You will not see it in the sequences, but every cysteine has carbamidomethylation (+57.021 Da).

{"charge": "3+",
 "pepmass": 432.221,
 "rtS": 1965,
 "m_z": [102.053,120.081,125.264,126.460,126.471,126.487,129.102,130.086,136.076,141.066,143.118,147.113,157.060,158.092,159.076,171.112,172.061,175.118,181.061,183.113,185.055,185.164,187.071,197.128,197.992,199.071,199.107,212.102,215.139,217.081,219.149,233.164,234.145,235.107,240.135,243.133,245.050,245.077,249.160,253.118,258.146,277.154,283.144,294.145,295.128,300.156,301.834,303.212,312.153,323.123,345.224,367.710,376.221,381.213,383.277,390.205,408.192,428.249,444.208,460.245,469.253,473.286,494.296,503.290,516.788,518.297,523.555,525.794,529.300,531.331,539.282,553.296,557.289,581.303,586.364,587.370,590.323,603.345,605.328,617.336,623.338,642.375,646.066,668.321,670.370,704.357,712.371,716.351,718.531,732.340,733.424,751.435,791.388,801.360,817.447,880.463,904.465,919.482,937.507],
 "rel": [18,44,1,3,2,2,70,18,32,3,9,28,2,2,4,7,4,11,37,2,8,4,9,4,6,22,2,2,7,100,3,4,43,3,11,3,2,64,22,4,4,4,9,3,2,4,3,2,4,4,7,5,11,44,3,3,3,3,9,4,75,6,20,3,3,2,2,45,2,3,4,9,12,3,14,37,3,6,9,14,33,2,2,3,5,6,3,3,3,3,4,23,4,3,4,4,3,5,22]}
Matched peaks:
- y1, 147.113
- y2, 234.145
- y3, 381.213
- y4, 494.296
- y5, 623.338
- y6, 751.435
- y6²⁺, 376.221
- y8, 937.507
- y8²⁺, 469.253
- y9²⁺, 525.794
- b2, 245.077
- b7, 801.360
- y1-H2O, 129.102
- y1-NH3, 130.086
- y5-H2O, 605.328
- y6-H2O, 733.424
- y6-NH3²⁺, 367.710
- y8-H2O, 919.482
- y8-H2O²⁺, 460.245
- y9-H2O²⁺, 516.788
- a2, 217.081
- int. LG-CO, 143.118
- int. GE-CO, 159.076
- int. LG, 171.112
- int. GE, 187.071
- int. EL-CO, 215.139
- int. FS, 235.107
- int. EK-H2O, 240.135
- int. EL, 243.133
- int. EK, 258.146
- int. ELG, 300.156
- int. EIF, 390.205
- int. LGEK, 428.249
- int. GEKE, 444.208
- imm(F), 120.081
Top hit: DELGEKEIFSK
How sure: 0.99
Modifications: none
Calculated monoisotopic mass: 1293.6452 Da
Matched intensity: 65%
Taxon: Sordaria macrospora
Observed mass: 1293.641 Da
Another precursor seems to contribute: YIIQVAR [z=2] - y1 175.118, b2 277.154, y3 345.224, y4 473.286, b4 518.297, y5 586.364

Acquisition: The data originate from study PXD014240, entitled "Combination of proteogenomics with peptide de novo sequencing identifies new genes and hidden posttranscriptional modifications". Sample species: Sordaria macrospora. The sample: strain: R19027 (wild type); genotype: wild type; genome: PRJNA391581; material: mycelium; time: 7 days; medium: BMM liquid medium; method: trypsin digestion, pH 8. Digestion enzyme: trypsin.